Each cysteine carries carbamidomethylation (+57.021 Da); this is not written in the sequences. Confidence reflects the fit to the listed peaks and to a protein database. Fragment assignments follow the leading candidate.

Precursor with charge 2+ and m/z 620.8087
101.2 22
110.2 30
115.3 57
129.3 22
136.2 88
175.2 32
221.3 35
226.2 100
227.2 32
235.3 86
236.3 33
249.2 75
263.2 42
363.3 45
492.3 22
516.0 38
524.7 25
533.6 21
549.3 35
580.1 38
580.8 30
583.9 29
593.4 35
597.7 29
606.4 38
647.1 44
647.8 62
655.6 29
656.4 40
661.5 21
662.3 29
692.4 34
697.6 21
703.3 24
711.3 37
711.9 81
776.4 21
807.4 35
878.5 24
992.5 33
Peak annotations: 249.2: b2+; 363.3: b3+; 807.4: y7+; 549.3: b5+; 593.4: y5+; 221.3: a2+; 692.4: y6+; 992.5: y9+; 175.2: y1+; 110.2: imm H; 878.5: y8+; 492.3: y4+
Candidate: [Glu->pyro-Glu]-EHNADVTGFIR
Est. probability: 0.45

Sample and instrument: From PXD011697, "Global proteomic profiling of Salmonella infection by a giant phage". The specimen is from Salmonella phage SPN3US. Sample details: material: cells; medium: M9CA medium with glucose. Proteins were cut into peptides with trypsin. The data come from Orbitrap Fusion Lumos. MS2 resolution: low (0.5 m/z tolerance).